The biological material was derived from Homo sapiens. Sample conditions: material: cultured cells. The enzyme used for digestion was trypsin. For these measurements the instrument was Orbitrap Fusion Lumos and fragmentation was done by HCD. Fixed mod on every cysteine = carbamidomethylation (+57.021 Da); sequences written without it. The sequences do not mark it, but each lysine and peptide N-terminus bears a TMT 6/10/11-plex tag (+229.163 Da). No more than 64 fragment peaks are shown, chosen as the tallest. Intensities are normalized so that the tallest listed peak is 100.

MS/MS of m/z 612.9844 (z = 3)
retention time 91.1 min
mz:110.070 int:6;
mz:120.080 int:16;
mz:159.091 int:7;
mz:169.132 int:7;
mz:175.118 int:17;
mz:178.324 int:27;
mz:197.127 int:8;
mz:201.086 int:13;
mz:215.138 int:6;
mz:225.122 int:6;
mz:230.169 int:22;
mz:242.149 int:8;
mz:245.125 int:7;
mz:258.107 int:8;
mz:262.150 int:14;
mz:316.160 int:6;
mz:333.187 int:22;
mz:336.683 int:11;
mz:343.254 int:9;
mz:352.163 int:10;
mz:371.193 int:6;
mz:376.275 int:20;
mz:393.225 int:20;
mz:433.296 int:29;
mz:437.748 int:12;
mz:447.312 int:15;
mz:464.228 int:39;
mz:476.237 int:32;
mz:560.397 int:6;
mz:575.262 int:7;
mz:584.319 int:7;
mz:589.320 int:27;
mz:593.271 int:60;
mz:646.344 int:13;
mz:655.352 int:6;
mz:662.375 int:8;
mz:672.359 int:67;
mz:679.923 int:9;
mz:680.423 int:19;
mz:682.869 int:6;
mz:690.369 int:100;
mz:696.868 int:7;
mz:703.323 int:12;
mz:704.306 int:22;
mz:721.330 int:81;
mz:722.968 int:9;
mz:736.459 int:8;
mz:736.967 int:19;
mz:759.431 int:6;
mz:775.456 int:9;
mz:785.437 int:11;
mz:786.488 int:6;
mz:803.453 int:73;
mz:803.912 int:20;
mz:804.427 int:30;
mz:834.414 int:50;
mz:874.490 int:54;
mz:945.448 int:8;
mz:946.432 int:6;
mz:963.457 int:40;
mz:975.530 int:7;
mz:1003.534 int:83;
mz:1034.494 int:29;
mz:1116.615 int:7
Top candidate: MDLTLAELQEMASR - 0.99
Modified residues: only the fixed ones
Elemental formula: C74[13C]4H134N19[15N]O26S2
Theoretical neutral mass: 1835.9324 Da
Error: -0.6 ppm
Explained intensity: 73%
Cleavages seen: 12 of 13
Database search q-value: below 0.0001
Source protein: Apoptosis-stimulating of p53 protein 2 (TP53BP2, Q13625)
Protein positions: 124-137
Species: Homo sapiens
Order not fixed by the main ion series: M1-D2
Ions assigned:
mz:110.070 int:6 n/a;
mz:120.080 int:16 n/a;
mz:159.091 int:7 n/a;
mz:169.132 int:7 n/a;
mz:175.118 int:17 y1+;
mz:178.324 int:27 n/a;
mz:197.127 int:8 int(LT-H2O);
mz:201.086 int:13 int(AE);
mz:215.138 int:6 int(LT);
mz:225.122 int:6 n/a;
mz:230.169 int:22 intact tag;
mz:242.149 int:8 int(LQ);
mz:245.125 int:7 y2-NH3+;
mz:258.107 int:8 int(QE);
mz:262.150 int:14 y2+;
mz:316.160 int:6 y3-NH3+;
mz:333.187 int:22 y3+;
mz:336.683 int:11 n/a;
mz:343.254 int:9 n/a;
mz:352.163 int:10 y6-H2O++;
mz:371.193 int:6 int(ELQ);
mz:376.275 int:20 n/a;
mz:393.225 int:20 n/a;
mz:433.296 int:29 n/a;
mz:437.748 int:12 n/a;
mz:447.312 int:15 n/a;
mz:464.228 int:39 y4+;
mz:476.237 int:32 b2+;
mz:560.397 int:6 n/a;
mz:575.262 int:7 y5-H2O+;
mz:584.319 int:7 n/a;
mz:589.320 int:27 b3+;
mz:593.271 int:60 y5+;
mz:646.344 int:13 n/a;
mz:655.352 int:6 n/a;
mz:662.375 int:8 a4+;
mz:672.359 int:67 b4-H2O+;
mz:679.923 int:9 n/a;
mz:680.423 int:19 n/a;
mz:682.869 int:6 n/a;
mz:690.369 int:100 b4+;
mz:696.868 int:7 n/a;
mz:703.323 int:12 y6-H2O+;
mz:704.306 int:22 y6-NH3+;
mz:721.330 int:81 y6+;
mz:722.968 int:9 n/a;
mz:736.459 int:8 n/a;
mz:736.967 int:19 n/a;
mz:759.431 int:6 n/a;
mz:775.456 int:9 a5+;
mz:785.437 int:11 b5-H2O+;
mz:786.488 int:6 n/a;
mz:803.453 int:73 b5+;
mz:803.912 int:20 n/a;
mz:804.427 int:30 n/a;
mz:834.414 int:50 y7+;
mz:874.490 int:54 b6+;
mz:945.448 int:8 y8-H2O+;
mz:946.432 int:6 y8-NH3+;
mz:963.457 int:40 y8+;
mz:975.530 int:7 n/a;
mz:1003.534 int:83 b7+;
mz:1034.494 int:29 y9+;
mz:1116.615 int:7 b8+